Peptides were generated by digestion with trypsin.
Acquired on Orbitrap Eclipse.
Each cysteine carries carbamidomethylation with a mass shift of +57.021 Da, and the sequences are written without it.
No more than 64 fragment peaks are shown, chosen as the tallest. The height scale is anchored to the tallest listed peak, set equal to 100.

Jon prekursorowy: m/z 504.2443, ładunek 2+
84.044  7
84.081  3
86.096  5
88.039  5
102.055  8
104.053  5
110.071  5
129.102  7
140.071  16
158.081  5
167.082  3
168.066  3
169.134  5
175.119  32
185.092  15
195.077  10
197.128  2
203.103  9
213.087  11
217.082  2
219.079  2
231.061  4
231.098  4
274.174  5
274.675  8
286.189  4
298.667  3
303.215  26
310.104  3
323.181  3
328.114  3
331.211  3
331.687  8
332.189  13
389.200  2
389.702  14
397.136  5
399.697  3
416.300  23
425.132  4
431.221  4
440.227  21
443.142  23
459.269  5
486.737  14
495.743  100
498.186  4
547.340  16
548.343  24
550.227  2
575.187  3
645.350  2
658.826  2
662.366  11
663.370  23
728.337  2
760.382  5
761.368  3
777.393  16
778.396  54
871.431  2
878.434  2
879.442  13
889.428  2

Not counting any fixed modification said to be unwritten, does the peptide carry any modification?
No, none.

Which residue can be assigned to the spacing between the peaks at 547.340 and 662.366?
The peaks are 115.026 apart, matching aspartate (D) with residue mass 115.027.

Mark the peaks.
y1: 175.119
y2: 303.215
y3: 416.300
y4: 547.340
y4++: 274.174
y5: 662.366
y5++: 331.687
y6: 777.393
y6++: 389.200
y7: 878.434
b2: 231.098
y2-NH3: 286.189
b2-H2O: 213.087
b3-H2O: 328.114
b4-H2O: 443.142
a1: 102.055
a2: 203.103
immonium E-H2O: 84.044
immonium K-NH3: 84.081
immonium L/I: 86.096
immonium D: 88.039
immonium M: 104.053

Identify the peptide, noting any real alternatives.
ETDDMIKR - near certain